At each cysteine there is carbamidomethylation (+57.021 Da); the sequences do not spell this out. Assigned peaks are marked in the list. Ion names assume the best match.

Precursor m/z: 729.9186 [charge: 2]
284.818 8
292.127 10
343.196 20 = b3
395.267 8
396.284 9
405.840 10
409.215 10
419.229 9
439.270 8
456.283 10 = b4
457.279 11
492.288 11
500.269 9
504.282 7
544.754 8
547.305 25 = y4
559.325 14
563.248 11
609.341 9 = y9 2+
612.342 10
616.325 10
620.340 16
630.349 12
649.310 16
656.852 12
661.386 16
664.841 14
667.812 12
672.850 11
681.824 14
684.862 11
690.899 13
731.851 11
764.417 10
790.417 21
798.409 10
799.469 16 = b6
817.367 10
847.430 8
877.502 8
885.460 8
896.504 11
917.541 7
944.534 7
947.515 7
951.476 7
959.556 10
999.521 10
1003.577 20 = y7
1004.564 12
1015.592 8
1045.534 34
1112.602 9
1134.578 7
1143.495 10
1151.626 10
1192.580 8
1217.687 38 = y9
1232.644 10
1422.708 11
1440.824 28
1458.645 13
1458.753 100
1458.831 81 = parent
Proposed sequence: LQTLK[hydroxyisobutyryl]ELFPQR
ID confidence: doubtful
Other possibilities: n/a

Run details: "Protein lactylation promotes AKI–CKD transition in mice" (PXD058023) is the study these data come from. Organism of origin: Mus musculus. Conditions of this sample: material: kidney. Enzyme: trypsin. Acquisition was done on timsTOF Pro. Fragments with a clear isotope pattern were recalculated as singly charged ions.